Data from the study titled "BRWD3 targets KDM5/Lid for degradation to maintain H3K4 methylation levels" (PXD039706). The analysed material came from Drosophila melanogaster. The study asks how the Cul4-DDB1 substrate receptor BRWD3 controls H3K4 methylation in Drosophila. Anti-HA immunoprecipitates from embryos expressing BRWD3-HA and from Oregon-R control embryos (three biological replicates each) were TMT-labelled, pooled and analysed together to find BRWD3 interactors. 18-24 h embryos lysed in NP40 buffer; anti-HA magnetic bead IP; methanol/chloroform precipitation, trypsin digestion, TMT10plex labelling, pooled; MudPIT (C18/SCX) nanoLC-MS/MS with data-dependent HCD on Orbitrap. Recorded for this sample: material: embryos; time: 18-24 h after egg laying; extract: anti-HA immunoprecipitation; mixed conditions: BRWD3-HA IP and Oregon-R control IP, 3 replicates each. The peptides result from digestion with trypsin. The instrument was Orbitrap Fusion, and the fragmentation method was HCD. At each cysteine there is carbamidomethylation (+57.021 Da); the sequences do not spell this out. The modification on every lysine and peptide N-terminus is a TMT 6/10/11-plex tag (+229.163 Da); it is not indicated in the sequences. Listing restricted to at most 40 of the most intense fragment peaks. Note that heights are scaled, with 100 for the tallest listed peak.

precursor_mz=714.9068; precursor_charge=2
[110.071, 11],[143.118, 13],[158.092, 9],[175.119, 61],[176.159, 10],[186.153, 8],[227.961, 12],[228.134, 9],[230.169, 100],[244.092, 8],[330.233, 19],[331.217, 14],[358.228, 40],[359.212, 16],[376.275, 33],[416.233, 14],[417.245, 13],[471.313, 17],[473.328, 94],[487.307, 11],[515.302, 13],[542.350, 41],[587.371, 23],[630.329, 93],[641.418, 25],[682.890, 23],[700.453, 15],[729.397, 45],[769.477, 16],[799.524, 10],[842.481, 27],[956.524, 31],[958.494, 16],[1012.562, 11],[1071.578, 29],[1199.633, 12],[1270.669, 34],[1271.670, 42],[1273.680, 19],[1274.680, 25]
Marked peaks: 175.119 -> y_1+ +R, 417.245 -> y_3+ +LE, 958.494 -> y_8+, 1071.578 -> y_9+ +L, 358.228 -> b_1+ +Q, 471.313 -> b_2+ +L, 542.350 -> b_3+ +A, 641.418 -> b_4+ +V, 769.477 -> b_5+ +Q, 1012.562 -> b_7+ +NE, 158.092 -> y_1-NH3+, 330.233 -> a_1+, 230.169 -> cleaved tag
Best hit: QLAVQNELER
Probability correct: 99%
Chemical formula: C58[13C]4H106N17[15N]O20; Error: +3.9 ppm; Cleavages seen: 7 of 9; From protein: Asparagine synthetase domain-containing protein CG17486 (CG17486, Q5LJP9); Location: 455-464; Protein's organism: Drosophila melanogaster; Measured neutral mass: 1427.799 Da